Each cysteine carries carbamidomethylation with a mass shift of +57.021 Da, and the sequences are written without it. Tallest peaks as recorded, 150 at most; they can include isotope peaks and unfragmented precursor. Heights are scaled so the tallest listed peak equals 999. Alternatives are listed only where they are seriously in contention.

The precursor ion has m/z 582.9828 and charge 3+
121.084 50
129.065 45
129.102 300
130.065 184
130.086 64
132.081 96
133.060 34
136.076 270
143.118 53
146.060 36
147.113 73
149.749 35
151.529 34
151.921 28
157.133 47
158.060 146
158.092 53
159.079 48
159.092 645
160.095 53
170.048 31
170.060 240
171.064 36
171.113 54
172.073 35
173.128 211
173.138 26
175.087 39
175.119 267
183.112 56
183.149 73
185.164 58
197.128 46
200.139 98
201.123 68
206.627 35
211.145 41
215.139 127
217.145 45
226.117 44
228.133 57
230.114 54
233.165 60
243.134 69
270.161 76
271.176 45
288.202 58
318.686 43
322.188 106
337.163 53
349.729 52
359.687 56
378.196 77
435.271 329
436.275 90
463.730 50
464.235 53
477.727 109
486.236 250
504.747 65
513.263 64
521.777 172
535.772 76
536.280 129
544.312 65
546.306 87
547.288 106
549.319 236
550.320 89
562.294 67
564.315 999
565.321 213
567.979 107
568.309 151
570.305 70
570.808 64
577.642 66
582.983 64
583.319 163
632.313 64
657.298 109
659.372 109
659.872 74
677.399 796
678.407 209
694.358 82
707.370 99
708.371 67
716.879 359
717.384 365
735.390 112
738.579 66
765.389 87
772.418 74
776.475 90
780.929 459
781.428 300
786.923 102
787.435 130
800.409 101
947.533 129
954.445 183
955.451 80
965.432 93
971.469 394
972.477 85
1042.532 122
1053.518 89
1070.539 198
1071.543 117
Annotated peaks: 175.119 [y1 +R]; 288.202 [y2 +L]; 435.271 [y3 +F]; 564.315 [y4 +E]; 677.399 [y5 +I]; 776.475 [y6 +V]; 947.533 [y8 +GN]; 659.372 [y11 2+ +RVD]; 716.879 [y12 2+ +D]; 780.929 [y13 2+ +K]; 158.092 [b2 2+ +WK]; 800.409 [b6]; 971.469 [b8 +GN]; 486.236 [b8 2+]; 1070.539 [b9 +V]; 535.772 [b9 2+]; 786.923 [b13 2+]; 271.176 [y2-NH3]; 546.306 [y4-H2O]; 547.288 [y4-NH3]; 772.418 [y13-NH3 2+]; 568.309 [b4-H2O]; 954.445 [b8-NH3]; 477.727 [b8-NH3 2+]; 1053.518 [b9-NH3]; 582.983 [precursor 3+]; 172.073 [int. GN]; 215.139 [int. IE-CO]; 243.134 [int. IE]; 159.092 [immonium W]; 160.095 [immonium W M+1]; 436.275 [y3 M+1]; 565.321 [y4 M+1]; 659.872 [y11 2+ M+1]; 678.407 [y5 M+1]; 717.384 [y12 2+ M+1]; 781.428 [y13 2+ M+1]; 955.451 [b8-NH3 M+1]; 972.477 [b8 M+1]; 1071.543 [b9 M+1]
Possible peptides: {"WKDRVDGNVIEFLR": "99%"}
Mods: none
Chemical formula: C79H123N23O22
From protein: DNA-directed RNA polymerase subunit beta (rpoB, B0MHE5)
Position in protein: 1076-1089
Neutral mass: 1745.927 Da
Order not fixed by the main ion series: R4-D6, G7-N8

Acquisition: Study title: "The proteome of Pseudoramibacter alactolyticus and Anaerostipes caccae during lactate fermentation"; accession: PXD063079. Species listed for the study: Anaerostipes caccae and Pseudoramibacter alactolyticus. Recorded for this sample: material: cells; time: mid-exponential phase. Digestion enzyme: trypsin. Fragmentation: HCD; instrument: Q Exactive.